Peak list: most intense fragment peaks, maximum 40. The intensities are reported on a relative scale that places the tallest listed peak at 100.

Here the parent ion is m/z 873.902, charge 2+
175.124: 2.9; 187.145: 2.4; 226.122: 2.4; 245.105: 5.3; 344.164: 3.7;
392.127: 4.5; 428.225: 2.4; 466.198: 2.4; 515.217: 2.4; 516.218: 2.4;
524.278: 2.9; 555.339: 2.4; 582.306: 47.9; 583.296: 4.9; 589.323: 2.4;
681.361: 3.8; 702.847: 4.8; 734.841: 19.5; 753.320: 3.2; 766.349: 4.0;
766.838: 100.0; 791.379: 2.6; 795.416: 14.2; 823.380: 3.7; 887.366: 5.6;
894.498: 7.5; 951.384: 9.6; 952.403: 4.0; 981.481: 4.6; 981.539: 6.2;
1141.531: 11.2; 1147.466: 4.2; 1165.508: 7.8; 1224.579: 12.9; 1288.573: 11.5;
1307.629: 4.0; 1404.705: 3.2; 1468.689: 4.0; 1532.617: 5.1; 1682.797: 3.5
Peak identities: 582.306: y4, 681.361: y5 +V, 795.416: y6 +N, 894.498: y7 +V, 1141.531: y9 +C[Carbamidomethyl]S, 1288.573: y10 +M[Oxidation], 766.838: y12^2 +PM[Oxidation], 823.380: y13^2 +L, 952.403: b8, 1165.508: b10 +NV, 1224.579: y10-CH4SO, 734.841: y12-CH4SO^2, 791.379: y13-CH4SO^2, 187.145: a2
Candidate: TLPM[Oxidation]M[Oxidation]C[Carbamidomethyl]SVNVPFYR, probability 99%
PTMs: oxidation on M4, oxidation on M5 and carbamidomethylation on C6
Molecular formula: C76H119N19O22S3
Monoisotopic mass: 1745.7939 Da
Explained intensity: 71%
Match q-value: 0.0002
Order taken from the database: P3-M4, C6-S7, P11-R14

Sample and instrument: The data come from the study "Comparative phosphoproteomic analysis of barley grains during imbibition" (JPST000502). Experimental condition: organism: Hordeum vulgare; strain: Golden Promise; material: embryo; extract: phosphopeptide enrichment (HAMMOC, titania). The digestion used trypsin. Tandem mass spectra were obtained on TripleTOF 5600.